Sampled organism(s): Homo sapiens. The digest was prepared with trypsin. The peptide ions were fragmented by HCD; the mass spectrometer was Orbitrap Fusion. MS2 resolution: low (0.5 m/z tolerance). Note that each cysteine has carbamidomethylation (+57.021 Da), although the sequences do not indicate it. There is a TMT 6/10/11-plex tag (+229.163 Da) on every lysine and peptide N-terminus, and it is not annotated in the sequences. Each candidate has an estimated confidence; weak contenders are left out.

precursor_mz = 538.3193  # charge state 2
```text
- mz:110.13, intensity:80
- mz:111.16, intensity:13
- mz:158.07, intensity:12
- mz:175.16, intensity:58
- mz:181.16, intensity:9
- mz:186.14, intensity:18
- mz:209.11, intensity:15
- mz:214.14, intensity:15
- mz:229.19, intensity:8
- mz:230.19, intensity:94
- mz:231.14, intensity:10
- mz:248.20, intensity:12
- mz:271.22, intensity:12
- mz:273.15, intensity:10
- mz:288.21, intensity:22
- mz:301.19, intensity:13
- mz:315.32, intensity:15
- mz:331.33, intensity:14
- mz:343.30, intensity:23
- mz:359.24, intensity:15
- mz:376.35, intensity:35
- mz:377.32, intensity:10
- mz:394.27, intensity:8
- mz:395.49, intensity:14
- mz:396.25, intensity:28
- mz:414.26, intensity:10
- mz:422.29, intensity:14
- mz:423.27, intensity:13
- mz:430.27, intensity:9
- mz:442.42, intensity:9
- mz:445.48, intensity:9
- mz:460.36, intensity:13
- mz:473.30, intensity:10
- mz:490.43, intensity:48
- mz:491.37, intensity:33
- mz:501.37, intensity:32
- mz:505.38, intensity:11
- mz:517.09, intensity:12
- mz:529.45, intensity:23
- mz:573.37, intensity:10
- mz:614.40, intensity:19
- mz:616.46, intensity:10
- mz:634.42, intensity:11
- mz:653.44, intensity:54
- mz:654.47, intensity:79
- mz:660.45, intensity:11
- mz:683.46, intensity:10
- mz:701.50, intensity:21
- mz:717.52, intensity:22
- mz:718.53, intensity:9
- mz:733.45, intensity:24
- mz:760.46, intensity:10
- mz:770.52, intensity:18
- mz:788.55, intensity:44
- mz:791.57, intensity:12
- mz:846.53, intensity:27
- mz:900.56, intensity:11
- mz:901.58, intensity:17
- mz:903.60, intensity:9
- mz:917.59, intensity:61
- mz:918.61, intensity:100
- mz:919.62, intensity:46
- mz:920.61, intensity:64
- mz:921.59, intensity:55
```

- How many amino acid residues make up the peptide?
  It contains 8 residues.

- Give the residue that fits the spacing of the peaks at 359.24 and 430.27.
  The two peaks differ by 71.03; this matches alanine (A), residue mass 71.04.

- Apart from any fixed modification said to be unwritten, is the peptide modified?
  Modifications to report: none.

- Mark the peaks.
  175.16  y1 +R
717.52  y7
359.24  b1 +E
430.27  b2 +A
501.37  b3 +A
614.40  b4 +I
701.50  b5 +S
788.55  b6 +S
901.58  b7 +L
271.22  y2-NH3
683.46  b5-H2O
770.52  b6-H2O
331.33  a1
473.30  a3
288.21  y2 or y5++
529.45  prec-H2O++
718.53  y7 isotope

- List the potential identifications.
  EAAISSLR [very high, 99%]

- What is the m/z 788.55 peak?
  Ion b6 is the peak at m/z 788.55: the first 6 residues (EAAISS), charge 1+.

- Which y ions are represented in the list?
  y1 and y7.